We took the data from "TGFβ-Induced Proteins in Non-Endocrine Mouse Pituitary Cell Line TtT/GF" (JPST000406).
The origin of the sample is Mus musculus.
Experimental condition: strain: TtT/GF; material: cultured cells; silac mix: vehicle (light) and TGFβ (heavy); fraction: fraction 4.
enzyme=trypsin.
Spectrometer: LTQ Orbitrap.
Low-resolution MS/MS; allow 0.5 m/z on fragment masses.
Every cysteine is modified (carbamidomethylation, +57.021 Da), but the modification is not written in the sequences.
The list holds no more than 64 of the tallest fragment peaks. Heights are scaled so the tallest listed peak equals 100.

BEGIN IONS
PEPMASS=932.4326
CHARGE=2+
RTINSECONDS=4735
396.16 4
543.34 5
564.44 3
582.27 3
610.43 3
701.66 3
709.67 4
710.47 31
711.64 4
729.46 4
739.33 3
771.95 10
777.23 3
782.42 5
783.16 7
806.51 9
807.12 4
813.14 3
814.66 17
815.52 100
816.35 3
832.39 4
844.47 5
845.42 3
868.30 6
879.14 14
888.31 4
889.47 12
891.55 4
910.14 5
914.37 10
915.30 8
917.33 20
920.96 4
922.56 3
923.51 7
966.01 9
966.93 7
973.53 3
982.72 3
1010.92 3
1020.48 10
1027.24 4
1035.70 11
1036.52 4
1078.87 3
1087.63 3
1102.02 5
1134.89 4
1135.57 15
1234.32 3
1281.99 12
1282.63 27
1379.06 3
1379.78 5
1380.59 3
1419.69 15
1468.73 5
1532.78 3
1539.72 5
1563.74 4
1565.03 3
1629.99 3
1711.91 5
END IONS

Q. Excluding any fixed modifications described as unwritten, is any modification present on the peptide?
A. Affirmative: a heavy SILAC label on K16.

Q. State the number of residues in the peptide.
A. 16 amino acid residues.

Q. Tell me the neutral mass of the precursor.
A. 1862.851 Da, where the mass equals 2 times (m/z − 1.00728).

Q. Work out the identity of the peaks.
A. y14++ = 815.52; y12++ = 710.47; y11+ = 1282.63; y12+ = 1419.69; y10+ = 1135.57; y9+ = 1020.48; y14-H2O++ = 806.51; precursor-H2O++ = 923.51; b12+ = 1468.73; y5+ = 543.34; b13+ = 1539.72; b15+ = 1711.91; b7+ = 844.47; y4+ = 396.16; b6+ = 729.46; y8+ = 891.55; b5+ = 582.27; b9+ = 1087.63; b5-H2O+ = 564.44; b8+ = 973.53; y13+ = 1532.78

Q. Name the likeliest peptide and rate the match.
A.
  SFPLHFDENSFFAGDK(+6.02): 99%

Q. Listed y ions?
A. y4, y5, y8, y9, y10, y11, y12, y13 and y14.

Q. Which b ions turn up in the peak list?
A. b5, b6, b7, b8, b9, b12, b13 and b15.

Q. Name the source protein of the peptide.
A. ERO1-like protein alpha (Ero1a, Q8R180), residues 349 to 364.

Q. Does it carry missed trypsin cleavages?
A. There are none.